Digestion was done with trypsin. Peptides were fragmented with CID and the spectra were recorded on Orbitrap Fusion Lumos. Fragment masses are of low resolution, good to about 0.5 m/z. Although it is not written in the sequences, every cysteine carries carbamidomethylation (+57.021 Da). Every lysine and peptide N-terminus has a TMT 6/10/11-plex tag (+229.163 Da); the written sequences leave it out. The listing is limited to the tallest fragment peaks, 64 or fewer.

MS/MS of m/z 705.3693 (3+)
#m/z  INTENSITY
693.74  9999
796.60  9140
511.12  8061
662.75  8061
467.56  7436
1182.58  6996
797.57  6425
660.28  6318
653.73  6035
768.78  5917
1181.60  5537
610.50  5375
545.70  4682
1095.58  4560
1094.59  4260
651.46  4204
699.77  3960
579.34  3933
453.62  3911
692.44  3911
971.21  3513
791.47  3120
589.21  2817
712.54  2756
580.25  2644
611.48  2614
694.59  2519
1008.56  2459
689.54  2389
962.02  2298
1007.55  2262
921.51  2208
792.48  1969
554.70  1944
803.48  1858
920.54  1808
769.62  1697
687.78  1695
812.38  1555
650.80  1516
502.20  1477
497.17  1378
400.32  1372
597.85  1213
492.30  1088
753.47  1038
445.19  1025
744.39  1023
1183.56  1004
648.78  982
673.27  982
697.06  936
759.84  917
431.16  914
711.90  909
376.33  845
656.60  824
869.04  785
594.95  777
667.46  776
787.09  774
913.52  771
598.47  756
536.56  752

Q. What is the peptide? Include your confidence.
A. VAPLWHSSSEVISMADR (99%)

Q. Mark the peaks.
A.
ion	m/z
b2+	400.32
b6++	467.56
y4+	492.30
b7++	511.12
b8++	554.70
y5+	579.34
b9++	597.85
b4+	610.50
b4+ isotope	611.48
y12++	660.28
b10++	662.75
y6+	692.44
parent-H2O+++	699.77
b11++	711.90
b12++	768.78
y7+	791.47
y7+ isotope	792.48
b5+	796.60
y8+	920.54
y9+	1007.55
y10+	1094.59
y11+	1181.60

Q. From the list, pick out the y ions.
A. y4, y5, y6, y7, y8, y9, y10, y11 and y12.

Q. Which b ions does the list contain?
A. b2, b4, b5, b6, b7, b8, b9, b10, b11 and b12.